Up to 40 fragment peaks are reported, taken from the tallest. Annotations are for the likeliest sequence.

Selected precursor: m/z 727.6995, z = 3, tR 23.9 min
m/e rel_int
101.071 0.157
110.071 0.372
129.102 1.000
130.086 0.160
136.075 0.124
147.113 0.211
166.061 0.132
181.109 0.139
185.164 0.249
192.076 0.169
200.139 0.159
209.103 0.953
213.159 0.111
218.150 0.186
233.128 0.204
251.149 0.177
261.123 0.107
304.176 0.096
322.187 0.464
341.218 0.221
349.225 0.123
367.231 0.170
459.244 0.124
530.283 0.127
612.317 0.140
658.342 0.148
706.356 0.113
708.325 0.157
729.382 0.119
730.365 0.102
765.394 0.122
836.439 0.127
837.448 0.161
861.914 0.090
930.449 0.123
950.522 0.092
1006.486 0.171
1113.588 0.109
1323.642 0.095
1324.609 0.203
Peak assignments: 147.113 [y1 +K] | 218.150 [y2 +A] | 1324.609 [y11] | 861.914 [y15²⁺] | 930.449 [y16²⁺ +H] | 209.103 [b2 +AH] | 322.187 [b3 +L] | 459.244 [b4 +H] | 530.283 [b5 +A] | 658.342 [b6 +Q] | 729.382 [b7 +A] | 129.102 [y1-H2O] | 130.086 [y1-NH3] | 200.139 [y2-H2O] | 304.176 [b3-H2O] | 181.109 [a2] | 233.128 [int(PY-CO)] | 251.149 [int(HL)] | 261.123 [int(PY)] | 101.071 [imm. Q] | 110.071 [imm. H] | 136.075 [imm. Y]
Peptide call: AHLHAQAKPYEN[Deamidated]ISLC[Carbamidomethyl]Q[Deamidated]AK
Confidence: 30%
Other candidates: AHLHAQAKPYEN[Deamidated]ISLC[Carbamidomethyl]QAK at M+1 (prob. 15%); AHLHAQ[Deamidated]AKPYEN[Deamidated]ISLC[Carbamidomethyl]QAK (prob. 10%)
Precursor neutral mass: 2180.077 Da

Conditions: Origin (species): Homo sapiens. Digested with trypsin. Instrument used: Q Exactive. Fragmentation used: HCD.